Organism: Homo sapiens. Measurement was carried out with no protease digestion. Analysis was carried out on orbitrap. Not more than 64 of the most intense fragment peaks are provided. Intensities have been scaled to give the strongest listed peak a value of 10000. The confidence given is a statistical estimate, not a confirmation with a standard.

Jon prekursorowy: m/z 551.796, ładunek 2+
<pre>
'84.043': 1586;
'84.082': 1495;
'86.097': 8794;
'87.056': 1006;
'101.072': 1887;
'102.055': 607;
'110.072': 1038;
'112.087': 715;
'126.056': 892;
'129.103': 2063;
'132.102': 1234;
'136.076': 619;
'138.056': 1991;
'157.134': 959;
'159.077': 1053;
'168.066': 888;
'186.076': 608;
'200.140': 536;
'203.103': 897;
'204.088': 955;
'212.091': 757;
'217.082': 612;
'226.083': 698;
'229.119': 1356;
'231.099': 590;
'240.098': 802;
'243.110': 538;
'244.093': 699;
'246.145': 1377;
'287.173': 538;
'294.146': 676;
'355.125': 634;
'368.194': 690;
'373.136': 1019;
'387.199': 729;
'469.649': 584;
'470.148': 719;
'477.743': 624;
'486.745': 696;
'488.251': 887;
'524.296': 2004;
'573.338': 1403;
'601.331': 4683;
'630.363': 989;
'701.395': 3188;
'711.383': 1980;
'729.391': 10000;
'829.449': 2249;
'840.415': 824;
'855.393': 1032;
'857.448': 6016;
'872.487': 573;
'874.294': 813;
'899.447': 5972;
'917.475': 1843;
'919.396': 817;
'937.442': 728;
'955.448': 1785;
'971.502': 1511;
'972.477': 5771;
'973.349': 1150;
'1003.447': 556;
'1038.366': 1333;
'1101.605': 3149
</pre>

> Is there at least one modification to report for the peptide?
No modifications to list.

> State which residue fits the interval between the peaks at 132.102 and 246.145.
The residue matching the gap of 114.043 is asparagine (N), residue mass 114.043.

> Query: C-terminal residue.
Leucine or isoleucine, written L/I.

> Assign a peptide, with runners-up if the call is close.
TERTIQQNI, 99%

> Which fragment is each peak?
[(84.043, "immonium E-H2O"), (86.097, "immonium L/I"), (87.056, "immonium N"), (101.072, "immonium Q"), (102.055, "immonium E"), (112.087, "immonium R-NH3"), (132.102, "y1"), (203.103, "a2"), (229.119, "y2-NH3"), (231.099, "b2"), (246.145, "y2"), (387.199, "b3"), (488.251, "b4"), (573.338, "a5"), (601.331, "b5"), (701.395, "a6"), (711.383, "b6-H2O"), (729.391, "b6"), (829.449, "a7"), (840.415, "b7-NH3"), (857.448, "b7"), (971.502, "b8")]